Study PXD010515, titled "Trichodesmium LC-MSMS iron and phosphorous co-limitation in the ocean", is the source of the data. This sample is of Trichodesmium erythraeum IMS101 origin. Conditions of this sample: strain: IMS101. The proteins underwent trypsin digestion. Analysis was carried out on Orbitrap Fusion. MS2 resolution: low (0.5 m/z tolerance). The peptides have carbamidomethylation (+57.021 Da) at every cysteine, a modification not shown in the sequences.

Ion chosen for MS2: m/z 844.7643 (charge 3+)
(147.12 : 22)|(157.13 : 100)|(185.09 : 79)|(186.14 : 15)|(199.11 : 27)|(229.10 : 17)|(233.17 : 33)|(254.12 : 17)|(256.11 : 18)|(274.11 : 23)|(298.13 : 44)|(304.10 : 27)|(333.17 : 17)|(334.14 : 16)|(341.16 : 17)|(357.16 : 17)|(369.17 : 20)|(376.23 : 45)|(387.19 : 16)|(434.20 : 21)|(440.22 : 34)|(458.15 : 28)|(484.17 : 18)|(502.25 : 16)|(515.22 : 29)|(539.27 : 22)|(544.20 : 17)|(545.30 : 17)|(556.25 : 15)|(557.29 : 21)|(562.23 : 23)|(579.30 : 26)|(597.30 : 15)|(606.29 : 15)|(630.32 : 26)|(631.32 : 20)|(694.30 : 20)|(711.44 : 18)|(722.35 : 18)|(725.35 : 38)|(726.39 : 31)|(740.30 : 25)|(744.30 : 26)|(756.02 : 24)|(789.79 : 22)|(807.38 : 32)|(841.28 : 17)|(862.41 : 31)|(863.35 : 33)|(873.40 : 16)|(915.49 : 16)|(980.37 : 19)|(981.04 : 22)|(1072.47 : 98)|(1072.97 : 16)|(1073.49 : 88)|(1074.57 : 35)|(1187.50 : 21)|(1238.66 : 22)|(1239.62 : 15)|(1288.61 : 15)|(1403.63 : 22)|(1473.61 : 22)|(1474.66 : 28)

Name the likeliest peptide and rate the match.
AILFDLDGTLANTDPLHYQTWK
How sure: very strong

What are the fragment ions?
147.12 is y(1), 157.13 is a(2), 185.09 is b(2), 298.13 is b(3), 333.17 is y(2), 434.20 is y(3), 544.20 is y(4)-H2O, 562.23 is y(4), 725.35 is y(5), 862.41 is y(6), 873.40 is y(15) 2+, 1072.47 is y(8), 1187.50 is y(9), 1288.61 is y(10), 1473.61 is y(12)

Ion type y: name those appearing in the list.
y1, y2, y3, y4, y5, y6, y8, y9, y10, y12 and y15.

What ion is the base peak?
m/z 157.13 corresponds to a(2), i.e. the first 2 residues (AI), charge 1+, minus CO.

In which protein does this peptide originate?
HAD-superfamily hydrolase, subfamily IA, variant 3 (Tery_2465, Q111Z8), residues 4 to 25.

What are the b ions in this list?
b2 and b3.